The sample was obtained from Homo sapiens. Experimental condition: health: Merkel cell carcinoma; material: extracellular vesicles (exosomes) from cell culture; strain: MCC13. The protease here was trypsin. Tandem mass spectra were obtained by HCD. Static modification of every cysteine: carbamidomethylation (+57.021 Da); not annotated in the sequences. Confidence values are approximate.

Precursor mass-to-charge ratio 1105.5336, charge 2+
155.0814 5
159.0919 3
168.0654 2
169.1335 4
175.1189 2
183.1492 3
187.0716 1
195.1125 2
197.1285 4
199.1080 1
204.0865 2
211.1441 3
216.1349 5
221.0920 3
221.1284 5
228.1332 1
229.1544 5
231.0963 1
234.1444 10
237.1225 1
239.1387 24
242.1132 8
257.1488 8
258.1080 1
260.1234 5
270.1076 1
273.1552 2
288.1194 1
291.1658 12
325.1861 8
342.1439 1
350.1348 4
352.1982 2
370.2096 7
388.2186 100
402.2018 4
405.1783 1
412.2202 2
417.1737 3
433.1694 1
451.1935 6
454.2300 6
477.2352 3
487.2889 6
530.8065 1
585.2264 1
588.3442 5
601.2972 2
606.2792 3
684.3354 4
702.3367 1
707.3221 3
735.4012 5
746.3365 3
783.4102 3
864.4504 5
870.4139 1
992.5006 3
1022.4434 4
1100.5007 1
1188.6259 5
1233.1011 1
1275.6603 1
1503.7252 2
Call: [+42.0106]-ITYGETGGNSPVQEFTVPGSK - 0.99
PTMs: acetylation on the N-terminus
Monoisotopic mass: 2209.0539 Da
Intensity explained: 83%
Backbone bonds with an ion: 14 of 20
Species: Homo sapiens
Residues the ladder does not order: I1-T2, Y3-G4, G7-N9, P11-V12, S20-K21
Peak labels: 155.0814 -> internal-PG, 169.1335 -> internal-PV-CO, 187.0716 -> internal-GE, 197.1285 -> internal-PV, 216.1349 -> y2-H2O, 221.0920 -> internal-YG, 228.1332 -> internal-VQ, 229.1544 -> a2, 231.0963 -> internal-ET, 234.1444 -> y2, 239.1387 -> b2-H2O, 242.1132 -> internal-PGS, 257.1488 -> b2, 258.1080 -> internal-QE, 270.1076 -> internal-GET-H2O, 273.1552 -> y3-H2O, 288.1194 -> internal-GET, 291.1658 -> y3, 325.1861 -> internal-PVQ, 350.1348 -> internal-YGE, 370.2096 -> y4-H2O, 388.2186 -> y4, 402.2018 -> b3-H2O, 405.1783 -> internal-QEF, 412.2202 -> internal-SPVQ, 454.2300 -> internal-PVQE, 477.2352 -> b4, 487.2889 -> y5, 588.3442 -> y6, 601.2972 -> internal-PVQEF, 606.2792 -> b5, 707.3221 -> b6, 735.4012 -> y7, 746.3365 -> b7-H2O, 864.4504 -> y8, 992.5006 -> y9, 1022.4434 -> b10, 1188.6259 -> y11, 1275.6603 -> y12, 1503.7252 -> y15